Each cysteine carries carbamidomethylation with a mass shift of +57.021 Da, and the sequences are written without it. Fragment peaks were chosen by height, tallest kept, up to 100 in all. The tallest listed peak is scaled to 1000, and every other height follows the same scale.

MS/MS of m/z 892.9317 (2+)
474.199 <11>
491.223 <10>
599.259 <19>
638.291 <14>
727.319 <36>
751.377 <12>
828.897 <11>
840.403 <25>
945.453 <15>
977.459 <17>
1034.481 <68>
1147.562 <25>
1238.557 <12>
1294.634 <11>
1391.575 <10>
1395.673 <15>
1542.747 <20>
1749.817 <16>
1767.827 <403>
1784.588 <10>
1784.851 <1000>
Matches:
1) QNFTFLGHIQTCYR (confidence 99%)
PTMs: only the fixed ones; Theoretical neutral mass: 1783.8464 Da; Error: +1.4 ppm; Bonds covered: 10 of 13; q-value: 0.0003; Species: Mus musculus; Order not shown by the fragments: T11-R14
Fragment assignments:
  474.199 b4-17
  491.223 b4
  599.259 y4
  638.291 b5
  727.319 y5
  751.377 b6
  828.897 y13^2
  840.403 y6
  945.453 b8
  977.459 y7
  1034.481 y8
  1147.562 y9
  1294.634 y10
  1395.673 y11
  1542.747 y12
  1784.851 precursor

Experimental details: The sample was sourced from Mus musculus. The sample: treatment: proximity-dependent biotinylation of Lima1 interactors; extract: anti-biotin antibody enrichment of biotinylated peptides. The digest was prepared with trypsin. Instrument = timsTOF Pro. Fragment m/z values are singly charged equivalents where a charge could be assigned, and as recorded otherwise.